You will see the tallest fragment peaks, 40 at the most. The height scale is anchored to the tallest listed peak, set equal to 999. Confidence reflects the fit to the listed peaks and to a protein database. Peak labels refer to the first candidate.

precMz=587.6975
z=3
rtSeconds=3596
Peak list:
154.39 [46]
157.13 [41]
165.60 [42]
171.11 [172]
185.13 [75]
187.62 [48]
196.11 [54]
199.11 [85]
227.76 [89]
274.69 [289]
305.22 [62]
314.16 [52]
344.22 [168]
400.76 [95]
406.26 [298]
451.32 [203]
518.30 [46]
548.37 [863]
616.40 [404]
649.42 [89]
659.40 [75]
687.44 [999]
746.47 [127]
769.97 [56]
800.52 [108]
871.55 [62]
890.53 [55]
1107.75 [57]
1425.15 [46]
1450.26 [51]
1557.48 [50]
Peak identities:
ion	m/z
int(LA-CO)	157.13
int(PT-CO)	171.11
int(LA)	185.13
int(PT)	199.11
y2 2+	274.69
cleaved tag	305.22
b1	406.26
y1	451.32
y2	548.37
b3	616.40
y3	649.42
b4	687.44
y4	746.47
b5	800.52
b6	871.55
y6	890.53
Proposed peptide: (tmtpro)-TPLALAGSPTPK(tmtpro)
How sure: 99%
Modified residues: a TMTpro tag on the N-terminus and a TMTpro tag on K12; Formula: C68[13C]14H139N15[15N]4O22; Theoretical neutral mass: 1760.0693 Da; Error: +0.8 ppm; Cleavages seen: 9 of 11; From protein: Protein Wiz (WIZ, O95785); Location: 989-1000; Taxon: Homo sapiens

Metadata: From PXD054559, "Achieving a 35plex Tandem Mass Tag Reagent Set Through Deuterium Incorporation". The sample comes from Homo sapiens. Sample conditions: material: cells. The digestion used trypsin. Fragmentation by HCD.